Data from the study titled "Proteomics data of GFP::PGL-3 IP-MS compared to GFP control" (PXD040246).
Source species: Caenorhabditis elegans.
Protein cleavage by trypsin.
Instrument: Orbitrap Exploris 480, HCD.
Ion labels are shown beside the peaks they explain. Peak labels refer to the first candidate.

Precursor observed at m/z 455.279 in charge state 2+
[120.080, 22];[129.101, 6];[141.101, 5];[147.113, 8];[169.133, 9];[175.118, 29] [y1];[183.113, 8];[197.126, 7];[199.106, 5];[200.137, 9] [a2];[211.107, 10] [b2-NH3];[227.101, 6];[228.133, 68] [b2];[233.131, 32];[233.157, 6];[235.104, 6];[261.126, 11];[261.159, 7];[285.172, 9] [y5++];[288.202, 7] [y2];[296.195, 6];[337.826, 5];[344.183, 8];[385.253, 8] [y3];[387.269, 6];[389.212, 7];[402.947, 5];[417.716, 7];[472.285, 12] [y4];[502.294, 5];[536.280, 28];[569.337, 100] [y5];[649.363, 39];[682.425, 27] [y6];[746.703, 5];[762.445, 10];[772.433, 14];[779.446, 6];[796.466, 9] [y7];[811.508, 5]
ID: LNLPSPIR [99%]
PTMs: none
Molecular formula: C41H72N12O11
Calculated monoisotopic mass: 908.5444 Da
Matched intensity: 50%
Backbone bonds with an ion: 7 of 7
From protein: Rho GTPase-activating protein 68F (rga-1, Q23130)
Residues: 214-221
Precursor neutral mass: 908.543 Da
Residues whose order the peaks leave open: none